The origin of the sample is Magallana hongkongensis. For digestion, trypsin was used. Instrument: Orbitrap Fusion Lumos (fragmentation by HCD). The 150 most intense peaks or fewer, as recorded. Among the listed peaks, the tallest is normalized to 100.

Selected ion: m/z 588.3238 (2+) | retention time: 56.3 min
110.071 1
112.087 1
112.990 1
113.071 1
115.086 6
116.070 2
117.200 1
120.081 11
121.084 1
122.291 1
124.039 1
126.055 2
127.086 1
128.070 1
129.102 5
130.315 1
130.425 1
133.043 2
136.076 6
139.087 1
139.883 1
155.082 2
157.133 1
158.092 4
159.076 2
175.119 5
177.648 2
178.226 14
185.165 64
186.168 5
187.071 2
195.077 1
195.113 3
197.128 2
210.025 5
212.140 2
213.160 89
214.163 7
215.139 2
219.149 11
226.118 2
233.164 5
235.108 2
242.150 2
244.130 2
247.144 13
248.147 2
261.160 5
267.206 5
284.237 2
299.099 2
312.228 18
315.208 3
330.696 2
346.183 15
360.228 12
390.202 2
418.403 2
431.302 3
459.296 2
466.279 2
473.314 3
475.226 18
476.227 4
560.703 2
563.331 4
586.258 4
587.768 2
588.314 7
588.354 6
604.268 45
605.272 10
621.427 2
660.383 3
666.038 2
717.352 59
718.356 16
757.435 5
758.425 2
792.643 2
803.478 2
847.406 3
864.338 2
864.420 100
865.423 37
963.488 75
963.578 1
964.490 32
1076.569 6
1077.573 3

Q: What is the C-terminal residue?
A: R (arginine).

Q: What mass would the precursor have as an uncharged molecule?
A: In daltons, 1174.633, from (m/z − 1.00728) × 2.

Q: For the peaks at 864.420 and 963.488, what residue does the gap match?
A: The match is valine (V): gap 99.068, residue mass 99.068.

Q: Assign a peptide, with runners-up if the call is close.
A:
- VLVFLEEGGGR [secure]

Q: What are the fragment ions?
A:
Imm-R-NH3	112.087
Imm-F	120.081
Imm-F M+1	121.084
y1-NH3	158.092
internal EG-CO	159.076
y1	175.119
a2	185.165
a2 M+1	186.168
internal EG	187.071
b2	213.160
b2 M+1	214.163
internal VF-CO	219.149
internal FL-CO	233.164
internal VF	247.144
internal VF M+1	248.147
internal FL	261.160
a3	284.237
b3	312.228
y4	346.183
internal LVF	360.228
internal FLE	390.202
a4	431.302
b4	459.296
internal LVFL	473.314
y5	475.226
y5 M+1	476.227
y6-H2O	586.258
y6	604.268
y6 M+1	605.272
y7	717.352
y7 M+1	718.356
y8	864.420
y8 M+1	865.423
y9	963.488
y9 M+1	964.490
y10	1076.569
y10 M+1	1077.573